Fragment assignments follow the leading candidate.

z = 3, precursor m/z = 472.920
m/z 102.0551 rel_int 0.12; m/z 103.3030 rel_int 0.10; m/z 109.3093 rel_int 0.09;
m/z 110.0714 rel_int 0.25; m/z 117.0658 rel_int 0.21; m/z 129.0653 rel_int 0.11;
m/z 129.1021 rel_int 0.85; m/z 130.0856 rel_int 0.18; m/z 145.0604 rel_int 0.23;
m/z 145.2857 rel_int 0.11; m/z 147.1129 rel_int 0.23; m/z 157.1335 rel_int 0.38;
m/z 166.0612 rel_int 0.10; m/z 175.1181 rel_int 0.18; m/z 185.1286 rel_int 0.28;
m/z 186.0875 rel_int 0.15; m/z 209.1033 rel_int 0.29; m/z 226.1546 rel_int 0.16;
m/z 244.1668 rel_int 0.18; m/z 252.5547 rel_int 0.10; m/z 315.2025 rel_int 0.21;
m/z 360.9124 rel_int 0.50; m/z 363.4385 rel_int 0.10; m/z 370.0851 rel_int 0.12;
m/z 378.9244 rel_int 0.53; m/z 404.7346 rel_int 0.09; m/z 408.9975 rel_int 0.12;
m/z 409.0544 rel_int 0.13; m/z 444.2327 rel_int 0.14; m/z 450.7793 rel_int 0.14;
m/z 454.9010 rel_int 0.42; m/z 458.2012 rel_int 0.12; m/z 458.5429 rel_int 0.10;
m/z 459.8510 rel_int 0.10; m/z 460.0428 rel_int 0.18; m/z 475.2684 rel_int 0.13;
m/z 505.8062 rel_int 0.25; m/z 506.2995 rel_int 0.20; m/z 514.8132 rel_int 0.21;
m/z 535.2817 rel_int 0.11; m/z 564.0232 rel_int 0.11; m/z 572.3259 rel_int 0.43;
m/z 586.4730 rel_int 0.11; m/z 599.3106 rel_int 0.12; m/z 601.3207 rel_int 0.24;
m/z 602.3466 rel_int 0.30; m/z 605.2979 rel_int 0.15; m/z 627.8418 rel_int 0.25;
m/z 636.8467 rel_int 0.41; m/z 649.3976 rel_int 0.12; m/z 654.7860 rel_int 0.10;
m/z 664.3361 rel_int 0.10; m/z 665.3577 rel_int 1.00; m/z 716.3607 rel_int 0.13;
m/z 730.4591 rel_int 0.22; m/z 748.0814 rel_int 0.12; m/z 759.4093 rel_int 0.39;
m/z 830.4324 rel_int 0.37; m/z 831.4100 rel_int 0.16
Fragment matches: 147.1129 = y1 | 730.4591 = y6 | 450.7793 = y8²⁺ | 514.8132 = y9²⁺ | 572.3259 = y10²⁺ | 636.8467 = y11²⁺ | 665.3577 = y12²⁺ | 145.0604 = b2 | 129.1021 = y1-H2O | 130.0856 = y1-NH3 | 505.8062 = y9-H2O²⁺ | 506.2995 = y9-NH3²⁺ | 627.8418 = y11-H2O²⁺ | 117.0658 = a2 | 102.0551 = Imm-E
Assignment: SGEDQGIKGRIEK - almost certain
Theoretical neutral mass: 1415.7369 Da
Intensity explained: 38%
Backbone bonds with an ion: 7 of 12
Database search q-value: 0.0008

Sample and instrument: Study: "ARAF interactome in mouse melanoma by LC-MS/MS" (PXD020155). The specimen is from Mus musculus. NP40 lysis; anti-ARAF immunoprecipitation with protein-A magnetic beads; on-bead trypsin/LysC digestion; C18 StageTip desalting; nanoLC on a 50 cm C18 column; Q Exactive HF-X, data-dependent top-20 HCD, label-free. Recorded for this sample: strain: NRAS-mutated mouse melanoma cells; material: cultured melanoma cells; medium: HAM F-12 with 10% fetal bovine serum; extract: anti-ARAF immunoprecipitation, on-bead tryptic digest. The proteins had been digested by trypsin. Instrument: Q Exactive HF-X; fragmentation: HCD.